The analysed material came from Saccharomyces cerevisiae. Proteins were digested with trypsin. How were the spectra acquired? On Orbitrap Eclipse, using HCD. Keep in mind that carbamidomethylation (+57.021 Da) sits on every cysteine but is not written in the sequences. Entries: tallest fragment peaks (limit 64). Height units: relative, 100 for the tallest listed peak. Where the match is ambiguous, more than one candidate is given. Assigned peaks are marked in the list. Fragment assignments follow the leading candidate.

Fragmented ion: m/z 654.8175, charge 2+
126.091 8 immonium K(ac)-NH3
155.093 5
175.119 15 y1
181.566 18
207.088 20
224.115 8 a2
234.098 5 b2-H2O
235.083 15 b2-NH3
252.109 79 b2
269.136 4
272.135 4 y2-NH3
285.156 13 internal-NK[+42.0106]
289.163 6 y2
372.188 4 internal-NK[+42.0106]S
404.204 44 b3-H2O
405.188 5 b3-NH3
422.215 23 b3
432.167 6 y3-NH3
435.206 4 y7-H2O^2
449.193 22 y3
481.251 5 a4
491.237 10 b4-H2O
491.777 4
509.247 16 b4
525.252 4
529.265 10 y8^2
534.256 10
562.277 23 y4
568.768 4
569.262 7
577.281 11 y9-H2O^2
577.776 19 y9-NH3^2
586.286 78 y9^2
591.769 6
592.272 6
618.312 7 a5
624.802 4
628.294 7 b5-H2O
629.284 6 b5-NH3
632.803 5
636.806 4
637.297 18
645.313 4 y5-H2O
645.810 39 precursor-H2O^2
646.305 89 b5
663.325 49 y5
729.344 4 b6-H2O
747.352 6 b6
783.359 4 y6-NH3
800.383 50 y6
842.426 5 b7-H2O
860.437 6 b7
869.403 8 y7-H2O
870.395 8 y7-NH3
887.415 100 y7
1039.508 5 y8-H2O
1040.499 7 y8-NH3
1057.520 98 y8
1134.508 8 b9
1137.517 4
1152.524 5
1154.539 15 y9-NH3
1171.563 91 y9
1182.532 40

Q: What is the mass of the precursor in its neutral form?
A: The neutral mass is 1307.620 Da, from (m/z − 1.00728) × 2.

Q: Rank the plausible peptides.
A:
* HNK[+42.0106]SHTLCNR | 0.99